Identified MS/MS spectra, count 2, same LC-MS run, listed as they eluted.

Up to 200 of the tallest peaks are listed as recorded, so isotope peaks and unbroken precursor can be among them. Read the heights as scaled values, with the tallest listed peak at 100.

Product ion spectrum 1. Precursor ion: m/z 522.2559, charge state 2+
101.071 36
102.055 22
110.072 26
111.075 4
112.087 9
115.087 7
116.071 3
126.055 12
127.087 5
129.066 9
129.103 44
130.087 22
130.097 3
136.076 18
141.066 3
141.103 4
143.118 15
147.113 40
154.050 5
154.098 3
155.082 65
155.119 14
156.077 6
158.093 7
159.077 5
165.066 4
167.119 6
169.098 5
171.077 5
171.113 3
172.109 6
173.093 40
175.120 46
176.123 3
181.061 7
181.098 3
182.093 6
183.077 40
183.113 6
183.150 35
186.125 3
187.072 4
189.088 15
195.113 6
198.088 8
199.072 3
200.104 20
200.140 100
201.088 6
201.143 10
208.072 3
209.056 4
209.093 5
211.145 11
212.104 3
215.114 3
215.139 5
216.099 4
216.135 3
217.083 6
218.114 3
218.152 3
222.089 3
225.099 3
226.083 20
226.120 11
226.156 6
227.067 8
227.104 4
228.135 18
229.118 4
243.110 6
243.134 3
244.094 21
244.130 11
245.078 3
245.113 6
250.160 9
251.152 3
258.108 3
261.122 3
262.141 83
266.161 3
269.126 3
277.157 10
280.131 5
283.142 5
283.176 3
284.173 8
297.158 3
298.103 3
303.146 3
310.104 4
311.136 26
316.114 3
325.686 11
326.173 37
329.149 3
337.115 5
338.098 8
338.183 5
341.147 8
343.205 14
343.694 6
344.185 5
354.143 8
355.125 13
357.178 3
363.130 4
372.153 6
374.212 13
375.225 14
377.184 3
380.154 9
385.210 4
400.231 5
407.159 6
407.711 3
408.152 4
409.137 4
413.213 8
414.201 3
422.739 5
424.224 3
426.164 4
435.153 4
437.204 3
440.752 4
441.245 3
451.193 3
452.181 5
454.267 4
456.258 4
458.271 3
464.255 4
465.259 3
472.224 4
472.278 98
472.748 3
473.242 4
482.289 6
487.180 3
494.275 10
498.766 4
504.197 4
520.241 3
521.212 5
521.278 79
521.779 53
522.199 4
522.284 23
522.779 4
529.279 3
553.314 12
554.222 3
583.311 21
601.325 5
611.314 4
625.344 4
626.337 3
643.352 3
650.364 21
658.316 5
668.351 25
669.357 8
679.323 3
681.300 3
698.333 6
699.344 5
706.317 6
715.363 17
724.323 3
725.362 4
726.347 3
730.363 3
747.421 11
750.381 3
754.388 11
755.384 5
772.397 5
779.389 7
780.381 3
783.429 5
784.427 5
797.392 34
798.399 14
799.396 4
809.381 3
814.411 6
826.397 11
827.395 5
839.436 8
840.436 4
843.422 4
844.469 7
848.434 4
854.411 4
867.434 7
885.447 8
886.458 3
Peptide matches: {"EAQNQ(deam)PIDK": "90%", "EAQN(deam)QPIDK": "10%"}
The doubt is over which residue is modified.
Mods: deamidation on Q5 | Formula: C43H70N12O18 | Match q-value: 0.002 | From protein: Cleavage stimulation factor subunit 3 (CSTF3, Q12996) | Observed mass: 1042.497 Da | Order not shown by the fragments: E1-A2
Peak identities for the first candidate:
m/z 101.071: imm Q
m/z 102.055: a1+
m/z 129.103: y1-H2O+
m/z 130.087: y1-NH3+
m/z 147.113: y1+
m/z 173.093: a2+
m/z 183.077: b2-H2O+
m/z 201.088: b2+
m/z 244.130: y2-H2O+
m/z 245.113: y2-NH3+
m/z 262.141: y2+
m/z 311.136: b3-H2O+
m/z 326.173: internal PID
m/z 329.149: b3+
m/z 341.147: internal NQ(deam)P
m/z 372.153: internal QNQ(deam)
m/z 375.225: y3+
m/z 413.213: y7-H2O++
m/z 426.164: b4-NH3+
m/z 454.267: y4-H2O+
m/z 472.278: y4+
m/z 554.222: b5-H2O+
m/z 583.311: y5-H2O+
m/z 601.325: y5+
m/z 698.333: y6-NH3+
m/z 715.363: y6+
m/z 826.397: y7-NH3+
m/z 827.395: y7-NH3+ isotope
m/z 843.422: y7+

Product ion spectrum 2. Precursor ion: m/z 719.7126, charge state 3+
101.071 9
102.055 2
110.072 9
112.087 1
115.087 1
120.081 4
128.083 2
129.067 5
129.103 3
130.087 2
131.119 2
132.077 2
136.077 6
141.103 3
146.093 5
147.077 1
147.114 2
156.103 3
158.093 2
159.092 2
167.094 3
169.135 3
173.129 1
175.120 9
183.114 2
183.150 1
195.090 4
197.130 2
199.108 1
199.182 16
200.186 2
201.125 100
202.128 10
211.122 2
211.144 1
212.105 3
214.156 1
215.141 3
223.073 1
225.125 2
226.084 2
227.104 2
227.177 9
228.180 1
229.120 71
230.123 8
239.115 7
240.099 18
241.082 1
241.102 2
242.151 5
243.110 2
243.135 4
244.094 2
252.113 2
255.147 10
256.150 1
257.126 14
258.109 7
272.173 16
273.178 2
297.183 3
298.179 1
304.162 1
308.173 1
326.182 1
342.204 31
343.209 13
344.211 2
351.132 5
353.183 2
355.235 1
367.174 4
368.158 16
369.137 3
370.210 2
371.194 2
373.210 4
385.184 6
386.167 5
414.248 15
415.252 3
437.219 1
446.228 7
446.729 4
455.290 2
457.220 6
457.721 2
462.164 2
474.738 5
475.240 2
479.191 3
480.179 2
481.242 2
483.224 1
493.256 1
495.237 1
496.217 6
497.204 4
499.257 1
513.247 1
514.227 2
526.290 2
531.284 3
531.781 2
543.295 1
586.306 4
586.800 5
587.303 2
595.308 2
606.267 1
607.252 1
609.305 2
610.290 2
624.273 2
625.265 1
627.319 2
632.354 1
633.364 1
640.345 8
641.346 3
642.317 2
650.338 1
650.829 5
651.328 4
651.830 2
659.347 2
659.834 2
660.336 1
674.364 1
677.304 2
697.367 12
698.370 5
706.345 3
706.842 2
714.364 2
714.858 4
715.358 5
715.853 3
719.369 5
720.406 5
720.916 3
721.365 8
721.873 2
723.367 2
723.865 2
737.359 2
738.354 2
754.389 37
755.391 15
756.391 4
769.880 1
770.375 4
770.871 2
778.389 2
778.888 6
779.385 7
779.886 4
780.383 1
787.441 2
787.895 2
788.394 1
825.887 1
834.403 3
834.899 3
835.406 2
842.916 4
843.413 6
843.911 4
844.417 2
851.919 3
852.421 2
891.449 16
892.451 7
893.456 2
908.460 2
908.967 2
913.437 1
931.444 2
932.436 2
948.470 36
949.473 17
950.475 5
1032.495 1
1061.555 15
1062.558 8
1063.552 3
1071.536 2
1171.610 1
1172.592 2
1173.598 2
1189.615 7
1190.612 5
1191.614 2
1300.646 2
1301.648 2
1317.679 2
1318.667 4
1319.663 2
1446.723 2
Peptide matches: {"DILLQQQQ(deam)QLGHGGPEAAPR": "85%", "DILLQQQ(deam)QQLGHGGPEAAPR": "10%"}
The doubt is over which residue is modified.
Mods: deamidation on Q8 | Formula: C92H149N29O31 | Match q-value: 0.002 | From protein: Interferon regulatory factor 2-binding protein 2 (IRF2BP2, Q7Z5L9) | Observed mass: 2156.116 Da | Order not shown by the fragments: D1-I2
Peak identities for the first candidate:
m/z 101.071: imm Q
m/z 102.055: imm E
m/z 110.072: imm H
m/z 112.087: imm R-NH3
m/z 158.093: y1-NH3+
m/z 167.094: internal GH-CO
m/z 175.120: y1+
m/z 195.090: internal GH
m/z 199.108: internal PE-CO
m/z 199.182: internal IL-CO
m/z 200.186: internal IL-CO isotope
m/z 201.125: a2+
m/z 202.128: a2+ isotope
m/z 212.105: internal GGP
m/z 214.156: internal LQ-CO
m/z 227.104: internal PE
m/z 227.177: internal IL
m/z 228.180: internal IL isotope
m/z 229.120: b2+
m/z 230.123: b2+ isotope
m/z 242.151: internal LQ
m/z 252.113: internal GHG
m/z 255.147: y2-NH3+
m/z 256.150: y2-NH3+ isotope
m/z 257.126: internal QQ
m/z 258.109: internal QQ(deam)
m/z 272.173: y2+
m/z 273.178: y2+ isotope
m/z 308.173: internal LGH
m/z 326.182: y3-NH3+
m/z 342.204: b3+
m/z 343.209: b3+ isotope
m/z 344.211: b3+ 2nd isotope
m/z 355.235: internal LLQ
m/z 370.210: internal LQQ
m/z 371.194: internal Q(deam)QL
m/z 385.184: internal QQQ
m/z 386.167: internal QQQ(deam)
m/z 414.248: y4+
m/z 415.252: y4+ isotope
m/z 437.219: y9-H2O++
m/z 446.228: y9++
m/z 446.729: y9++ isotope
m/z 455.290: b4+
m/z 474.738: y10++
m/z 475.240: y10++ isotope
m/z 499.257: internal QQ(deam)QL
m/z 514.227: internal QQQQ(deam)
m/z 531.284: y11++
m/z 531.781: y11++ isotope
m/z 543.295: y5+
m/z 586.306: y12-H2O++
m/z 586.800: y12-NH3++
m/z 587.303: y12-NH3++ isotope
m/z 595.308: y12++
m/z 640.345: y6+
m/z 641.346: y6+ isotope
m/z 650.829: y13-H2O++
m/z 651.328: y13-H2O++ isotope
m/z 651.830: y13-H2O++ 2nd isotope
m/z 659.834: y13++
m/z 660.336: y13++ isotope
m/z 697.367: y7+
m/z 698.370: y7+ isotope
m/z 714.858: y14-H2O++
m/z 715.358: y14-H2O++ isotope
m/z 715.853: y14-H2O++ 2nd isotope
m/z 723.865: y14++
m/z 737.359: y8-NH3+
m/z 754.389: y8+
m/z 755.391: y8+ isotope
m/z 756.391: y8+ 2nd isotope
m/z 778.888: y15-H2O++
m/z 779.385: y15-NH3++
m/z 779.886: y15-NH3++ isotope
m/z 780.383: y15-NH3++ 2nd isotope
m/z 787.895: y15++
m/z 788.394: y15++ isotope
m/z 842.916: y16-H2O++
m/z 843.413: y16-NH3++
m/z 843.911: y16-NH3++ isotope
m/z 844.417: y16-NH3++ 2nd isotope
m/z 851.919: y16++
m/z 852.421: y16++ isotope
m/z 891.449: y9+
m/z 892.451: y9+ isotope
m/z 893.456: y9+ 2nd isotope
m/z 908.460: y17++
m/z 908.967: y17++ isotope
m/z 931.444: y10-NH3+
m/z 948.470: y10+
m/z 949.473: y10+ isotope
m/z 950.475: y10+ 2nd isotope
m/z 1061.555: y11+
m/z 1062.558: y11+ isotope
m/z 1063.552: y11+ 2nd isotope
m/z 1171.610: y12-H2O+
m/z 1172.592: y12-NH3+
m/z 1173.598: y12-NH3+ isotope
m/z 1189.615: y12+
m/z 1190.612: y12+ isotope
m/z 1191.614: y12+ 2nd isotope
m/z 1300.646: y13-H2O+
m/z 1301.648: y13-H2O+ isotope
m/z 1318.667: y13+
m/z 1319.663: y13+ isotope
m/z 1446.723: y14+

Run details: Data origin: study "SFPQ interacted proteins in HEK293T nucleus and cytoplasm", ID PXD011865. Species of origin: Homo sapiens. Nuclear and cytoplasmic fractionation of HEK293T cells with a commercial kit; anti-SFPQ immunoprecipitation with protein G magnetic beads, elution by boiling in SDS buffer; LC-MS/MS on LTQ Orbitrap Elite. Sample conditions: strain: HEK293T; material: cytoplasmic fraction; extract: anti-SFPQ immunoprecipitation. Protease used: trypsin. MS instrument: LTQ Orbitrap Elite | fragmentation: HCD.